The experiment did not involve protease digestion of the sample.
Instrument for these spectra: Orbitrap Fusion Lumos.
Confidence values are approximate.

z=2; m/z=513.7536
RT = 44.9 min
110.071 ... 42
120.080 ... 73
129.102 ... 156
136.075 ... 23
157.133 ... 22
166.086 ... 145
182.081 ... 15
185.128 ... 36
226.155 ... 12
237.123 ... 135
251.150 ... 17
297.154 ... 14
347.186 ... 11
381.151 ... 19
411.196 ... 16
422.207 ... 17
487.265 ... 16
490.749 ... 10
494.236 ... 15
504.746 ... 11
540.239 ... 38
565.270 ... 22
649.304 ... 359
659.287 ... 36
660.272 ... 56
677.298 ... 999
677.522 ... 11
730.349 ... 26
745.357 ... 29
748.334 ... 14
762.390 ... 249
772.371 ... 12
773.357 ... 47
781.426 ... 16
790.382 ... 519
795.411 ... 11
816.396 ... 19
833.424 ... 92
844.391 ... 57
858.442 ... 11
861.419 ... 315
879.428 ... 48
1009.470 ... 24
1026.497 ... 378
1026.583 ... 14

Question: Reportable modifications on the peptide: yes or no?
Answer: Yes, namely cyclisation to pyroglutamate on the N-terminus.

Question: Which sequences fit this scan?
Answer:
1. (pyro)-QGKNEHLAF 99%

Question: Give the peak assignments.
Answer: 166.086 (y1); 237.123 (y2); 487.265 (y4); 730.349 (y6); 858.442 (y7); 297.154 (b3); 411.196 (b4); 540.239 (b5); 677.298 (b6); 790.382 (b7); 861.419 (b8); 659.287 (b6-H2O); 660.272 (b6-NH3); 772.371 (b7-H2O); 773.357 (b7-NH3); 844.391 (b8-NH3); 422.207 (b8-H2O^2); 649.304 (a6); 762.390 (a7); 833.424 (a8); 504.746 (precursor-H2O^2); 1026.497 (precursor); 157.133 (internal LA-CO); 185.128 (internal LA); 251.150 (internal HL); 381.151 (internal NEH); 494.236 (internal NEHL); 110.071 (H immonium); 120.080 (F immonium)

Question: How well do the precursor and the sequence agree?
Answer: Theoretical m/z = 513.7538, thus error = -0.4 ppm.